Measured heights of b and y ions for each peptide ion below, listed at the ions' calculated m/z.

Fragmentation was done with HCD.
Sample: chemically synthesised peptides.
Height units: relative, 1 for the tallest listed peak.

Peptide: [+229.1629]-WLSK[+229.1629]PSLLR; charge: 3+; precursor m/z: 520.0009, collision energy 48
175.119 1.00 "y1"
288.203 0.07 "y2"
401.287 0.05 "y3"
416.250 0.41 "b1"
487.315 0.53 "b4++"
488.319 0.08 "y4"
515.335 0.07 "y7++"
529.334 0.21 "b2"
535.842 0.02 "b5++"
571.877 0.11 "y8++"
579.358 0.27 "b6++"
585.372 0.33 "y5"
616.366 0.14 "b3"
635.900 0.03 "b7++"
692.442 0.02 "b8++"
942.630 0.02 "y6"
1029.662 0.06 "y7"
1142.746 0.04 "y8"

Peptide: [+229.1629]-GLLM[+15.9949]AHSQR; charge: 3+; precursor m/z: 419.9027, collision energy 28
175.119 0.25 "y1"
264.138 0.56 "y4++"
299.656 0.19 "y5++"
303.178 0.12 "y2"
373.174 0.12 "y6++"
390.210 1.00 "y3"
400.276 0.50 "b2"
434.749 0.12 "b6++"
513.360 0.81 "b3"
527.268 0.56 "y4"
598.306 0.38 "y5"
660.395 0.19 "b4"
731.432 0.12 "b5"

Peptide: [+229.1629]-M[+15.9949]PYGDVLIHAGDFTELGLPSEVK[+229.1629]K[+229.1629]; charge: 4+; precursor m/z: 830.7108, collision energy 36
367.270 0.02 "y2++"
376.276 0.17 "y1"
377.206 0.18 "b1"
416.805 0.08 "y3++"
481.326 0.02 "y4++"
524.842 0.02 "y5++"
573.368 0.93 "y6++"
629.910 0.15 "y7++"
636.336 0.27 "b9++"
637.322 0.04 "b3"
658.421 0.45 "y8++"
671.855 0.14 "b10++"
700.366 0.07 "b11++"
714.963 0.30 "y9++"
729.412 0.60 "y16+++"
733.534 0.09 "y2"
757.879 0.16 "b12++"
767.107 0.07 "y17+++"
779.484 0.19 "y10++"
804.802 0.01 "y18+++"
809.370 0.30 "b5"
830.008 0.35 "y11++"
832.602 0.07 "y3"
837.824 0.08 "y19+++"
881.937 0.03 "b14++"
903.542 0.29 "y12++"
908.439 0.42 "b6"
946.458 0.12 "b15++"
949.528 0.02 "y22+++"
961.056 0.11 "y13++"
981.879 0.09 "y23+++"
989.567 0.73 "y14++"
1003.001 0.04 "b16++"
1021.523 0.59 "b7"
1025.085 0.61 "y15++"
1031.511 0.11 "b17++"
1088.053 0.04 "b18++"
1093.615 0.35 "y16++"
1134.607 0.57 "b8"
1145.729 1.00 "y6"
1150.157 0.05 "y17++"
1206.699 0.02 "y18++"
1258.813 0.06 "y7"
1315.835 0.24 "y8"
1428.919 0.07 "y9"
1557.962 0.02 "y10"